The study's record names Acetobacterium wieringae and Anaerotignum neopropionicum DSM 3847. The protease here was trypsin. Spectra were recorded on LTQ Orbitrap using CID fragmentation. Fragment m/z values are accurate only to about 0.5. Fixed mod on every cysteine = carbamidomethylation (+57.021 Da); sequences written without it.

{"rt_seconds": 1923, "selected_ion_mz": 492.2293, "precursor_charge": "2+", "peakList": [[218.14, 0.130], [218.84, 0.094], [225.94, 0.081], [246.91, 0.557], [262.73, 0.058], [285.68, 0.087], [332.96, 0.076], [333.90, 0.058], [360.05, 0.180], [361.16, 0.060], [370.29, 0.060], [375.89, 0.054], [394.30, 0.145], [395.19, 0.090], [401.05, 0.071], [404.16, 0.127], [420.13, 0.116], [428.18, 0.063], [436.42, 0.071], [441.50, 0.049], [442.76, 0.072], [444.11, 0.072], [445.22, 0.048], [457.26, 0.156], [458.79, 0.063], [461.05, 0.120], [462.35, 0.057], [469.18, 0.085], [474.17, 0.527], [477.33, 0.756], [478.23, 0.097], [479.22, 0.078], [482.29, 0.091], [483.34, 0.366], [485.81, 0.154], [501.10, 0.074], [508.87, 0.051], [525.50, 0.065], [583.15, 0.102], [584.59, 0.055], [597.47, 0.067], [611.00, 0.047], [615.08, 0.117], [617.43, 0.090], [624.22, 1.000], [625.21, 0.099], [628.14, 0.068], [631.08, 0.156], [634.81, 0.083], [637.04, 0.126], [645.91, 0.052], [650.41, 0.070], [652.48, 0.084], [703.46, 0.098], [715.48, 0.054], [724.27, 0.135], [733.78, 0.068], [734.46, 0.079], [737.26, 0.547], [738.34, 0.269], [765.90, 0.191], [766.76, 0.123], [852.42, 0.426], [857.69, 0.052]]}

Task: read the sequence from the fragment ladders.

The neutral mass is 982.444 Da for the 2+ precursor at m/z 492.2293.

With water plus a proton (19.018) as the starting point, the y ladder from the C-terminus reads:
y2 218.14: +199.12 = a gap consistent with A + K/Q
y3 332.96: +114.82 = D
y4 420.13: +87.17 = S
y5 477.33: +57.20 = G
y6 624.22: +146.89 = F
y7 737.26: +113.04 = L/I
y8 852.42: +115.16 = D
The gap from the last y ion to the whole peptide (MH+) is 131.03, which corresponds to M

b ions in order from the N-terminus, measured from a proton (1.007):
b2 246.91: +245.90 = a gap consistent with D + M, or F + V, or M(+15.99) + V
b3 360.05: +113.14 = L/I

Reading, N- to C-terminus: MDLFGSD[gap 199.12] (unresolved stretches are given as masses). L is written for L/I.

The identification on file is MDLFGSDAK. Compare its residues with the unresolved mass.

199.12 = AK (calculated 199.132)
Total: 982.443 Da calculated, 982.444 Da from the precursor.

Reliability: 99%
Assignments: {"218.14": "y2", "218.84": "a2", "246.91": "b2", "332.96": "y3", "360.05": "b3", "361.16": "b3 iso1", "420.13": "y4", "477.33": "y5", "478.23": "y5 iso1", "483.34": "p-18(2+)", "624.22": "y6", "625.21": "y6 iso1", "737.26": "y7", "738.34": "y7 iso1", "852.42": "y8"}